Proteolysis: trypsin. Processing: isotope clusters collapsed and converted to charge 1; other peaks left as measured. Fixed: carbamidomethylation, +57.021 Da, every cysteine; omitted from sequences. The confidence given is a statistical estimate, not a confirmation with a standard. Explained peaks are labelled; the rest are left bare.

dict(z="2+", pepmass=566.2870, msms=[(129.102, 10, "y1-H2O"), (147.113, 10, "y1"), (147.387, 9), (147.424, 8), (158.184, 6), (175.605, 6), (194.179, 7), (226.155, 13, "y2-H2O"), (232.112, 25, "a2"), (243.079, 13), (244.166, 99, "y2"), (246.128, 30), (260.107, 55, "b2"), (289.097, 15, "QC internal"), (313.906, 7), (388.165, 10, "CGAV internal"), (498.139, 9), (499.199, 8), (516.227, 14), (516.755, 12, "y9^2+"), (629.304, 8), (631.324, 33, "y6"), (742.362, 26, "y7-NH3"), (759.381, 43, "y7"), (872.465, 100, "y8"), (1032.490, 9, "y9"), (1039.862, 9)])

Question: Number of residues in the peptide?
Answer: Number of residues: 10.

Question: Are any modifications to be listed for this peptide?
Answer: The answer is no.

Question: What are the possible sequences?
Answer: VCLQCGAVPK (confidence 0.99)

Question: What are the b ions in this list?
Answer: b2.

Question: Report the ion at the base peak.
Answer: Identity of m/z 872.465: y8 - the last 8 residues (LQCGAVPK), charge 1+.

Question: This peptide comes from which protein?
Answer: E3 ubiquitin-protein ligase (LOC118269043, A0A9R0E0R1, Spodoptera frugiperda), residues 1912 to 1921 (not unique: other genes encoding it, 1).